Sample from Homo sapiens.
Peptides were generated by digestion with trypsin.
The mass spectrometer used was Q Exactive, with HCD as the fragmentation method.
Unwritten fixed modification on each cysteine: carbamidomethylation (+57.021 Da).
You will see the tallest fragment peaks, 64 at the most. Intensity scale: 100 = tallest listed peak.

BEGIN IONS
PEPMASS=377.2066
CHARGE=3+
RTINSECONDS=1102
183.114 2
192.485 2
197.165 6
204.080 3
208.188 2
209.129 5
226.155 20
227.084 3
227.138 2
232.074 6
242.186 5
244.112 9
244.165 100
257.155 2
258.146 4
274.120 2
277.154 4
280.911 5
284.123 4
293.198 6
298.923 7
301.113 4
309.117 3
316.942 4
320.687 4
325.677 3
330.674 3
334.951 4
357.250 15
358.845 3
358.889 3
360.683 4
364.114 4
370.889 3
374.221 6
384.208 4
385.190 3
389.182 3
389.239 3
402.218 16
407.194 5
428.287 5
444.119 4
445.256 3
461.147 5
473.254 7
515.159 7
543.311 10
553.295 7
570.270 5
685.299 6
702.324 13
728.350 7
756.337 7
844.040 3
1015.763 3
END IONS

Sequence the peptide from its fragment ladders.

At charge 3+, a precursor m/z of 377.2066 gives a neutral mass of 1128.598 Da.

The y series is read from the C-terminus and starts from water plus a proton (19.018):
y2 244.165: +225.147 = a gap that fits K + P (order open)
y3 357.250: +113.085 = L/I
y4 428.287: +71.037 = A
y5 543.311: +115.024 = D
The gap from the last y ion to the whole peptide (MH+) is 586.29, which corresponds to residues not identified by this step

b ions, from the N-terminus, starting at a proton (1.007):
b2 242.186: +241.179 = a gap that fits K + L/I (order open)
b3 402.218: +160.032 = C(+57.02)
b4 473.254: +71.036 = A
b6 702.324: +229.070 = a gap that fits D + N (order open)

The complement of y 543.311 lies 114.05 from b 473.254: N

Result: <gap 241.179>CANDAL<gap 225.147>, incomplete where a mass is shown. L is written for L/I.

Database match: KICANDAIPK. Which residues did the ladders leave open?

241.179 Da is KI, whose residues add up to 241.179.
225.147 Da is PK, whose residues add up to 225.148.
Its calculated mass is 1128.596 Da, and the precursor gives 1128.598.

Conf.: 99%
Interpreted peaks: int(CA-CO) 204.080, y2-H2O 226.155, y2-NH3 227.138, int(CA) 232.074, b2 242.186, y2 244.165, int(IC) 274.120, int(AND) 301.113, y3 357.250, a3 374.221, b3-H2O 384.208, b3-NH3 385.190, b3 402.218, y4 428.287, a4 445.256, int(CAND) 461.147, b4 473.254, y5 543.311, b5-NH3 570.270, b6-NH3 685.299, b6 702.324, b7-NH3 756.337